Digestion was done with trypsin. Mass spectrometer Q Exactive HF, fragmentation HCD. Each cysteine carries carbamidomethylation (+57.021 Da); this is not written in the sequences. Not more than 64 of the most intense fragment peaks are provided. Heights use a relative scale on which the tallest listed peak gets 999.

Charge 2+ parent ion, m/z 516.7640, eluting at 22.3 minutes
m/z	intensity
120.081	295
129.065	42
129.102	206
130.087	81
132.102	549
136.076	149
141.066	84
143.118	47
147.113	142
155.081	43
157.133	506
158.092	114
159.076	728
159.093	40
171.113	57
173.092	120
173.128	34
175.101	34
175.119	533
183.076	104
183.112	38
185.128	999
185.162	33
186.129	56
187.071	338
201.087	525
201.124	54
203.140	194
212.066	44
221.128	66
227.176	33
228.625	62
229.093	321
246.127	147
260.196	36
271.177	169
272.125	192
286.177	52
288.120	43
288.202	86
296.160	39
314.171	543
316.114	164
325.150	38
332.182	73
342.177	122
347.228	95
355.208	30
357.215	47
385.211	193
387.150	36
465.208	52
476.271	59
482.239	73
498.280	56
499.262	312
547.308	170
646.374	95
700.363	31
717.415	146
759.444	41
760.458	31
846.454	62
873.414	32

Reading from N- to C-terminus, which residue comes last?
K = lysine.

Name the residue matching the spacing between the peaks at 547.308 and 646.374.
The spacing of 99.066 matches valine (V), whose residue mass is 99.068.

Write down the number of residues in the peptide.
Number of residues: 10.

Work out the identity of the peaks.
m/z 147.113: y1 +K
m/z 260.196: y2 +L
m/z 347.228: y3 +S
m/z 476.271: y4 +E
m/z 547.308: y5 +A
m/z 646.374: y6 +V
m/z 717.415: y7 +A
m/z 846.454: y8 +E
m/z 187.071: b2 +DA
m/z 316.114: b3 +E
m/z 387.150: b4 +A
m/z 129.102: y1-H2O
m/z 130.087: y1-NH3
m/z 159.076: a2
m/z 288.120: a3
m/z 272.125: int AEA

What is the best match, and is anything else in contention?
DAEAVAESLK (prob. 99%)

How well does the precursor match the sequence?
The calculated m/z is 516.7640, so the error is -0.1 ppm.